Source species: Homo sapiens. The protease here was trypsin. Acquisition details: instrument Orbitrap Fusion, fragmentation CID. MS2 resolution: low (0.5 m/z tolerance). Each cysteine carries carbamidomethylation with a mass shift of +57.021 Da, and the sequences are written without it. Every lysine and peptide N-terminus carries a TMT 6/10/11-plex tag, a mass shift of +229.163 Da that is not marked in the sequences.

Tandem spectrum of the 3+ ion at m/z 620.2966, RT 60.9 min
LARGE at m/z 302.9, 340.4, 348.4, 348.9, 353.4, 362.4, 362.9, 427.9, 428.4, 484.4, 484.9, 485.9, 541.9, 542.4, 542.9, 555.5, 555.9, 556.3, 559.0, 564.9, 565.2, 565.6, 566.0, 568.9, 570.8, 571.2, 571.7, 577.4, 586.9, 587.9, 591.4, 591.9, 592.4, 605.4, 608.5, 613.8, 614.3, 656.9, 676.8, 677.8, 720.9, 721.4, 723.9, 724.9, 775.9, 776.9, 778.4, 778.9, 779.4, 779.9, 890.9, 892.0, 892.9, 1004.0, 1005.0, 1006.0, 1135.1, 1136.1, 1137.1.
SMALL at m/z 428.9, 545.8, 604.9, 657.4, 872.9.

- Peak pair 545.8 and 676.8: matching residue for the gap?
  gap=131.0; residue=methionine (M); residue mass=131.0

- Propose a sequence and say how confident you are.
  QQTHMLDVMQDHF
Conf.: 0.99

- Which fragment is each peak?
  302.9: y2; 545.8: y4; 676.8: y5; 775.9: y6; 890.9: y7; 1004.0: y8; 1135.1: y9; 586.9: b3; 723.9: b4; 362.4: b4²⁺; 427.9: b5²⁺; 484.4: b6²⁺; 541.9: b7²⁺; 591.4: b8²⁺; 656.9: b9²⁺; 720.9: b10²⁺; 778.9: b11²⁺; 568.9: b3-H2O; 559.0: a3 or y9-H2O²⁺; 587.9: b3 iso1; 677.8: y5 iso1; 724.9: b4 iso1; 776.9: y6 iso1; 892.0: y7 iso1; 1005.0: y8 iso1; 1136.1: y9 iso1

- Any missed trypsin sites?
  None were missed.

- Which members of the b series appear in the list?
  b3, b4, b5, b6, b7, b8, b9, b10 and b11.

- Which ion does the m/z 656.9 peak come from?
  The ion at m/z 656.9 is b9²⁺, corresponding to the first 9 residues (QQTHMLDVM), charge 2+.

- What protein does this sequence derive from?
  Clusterin (CLU, P10909), residues 168 to 180.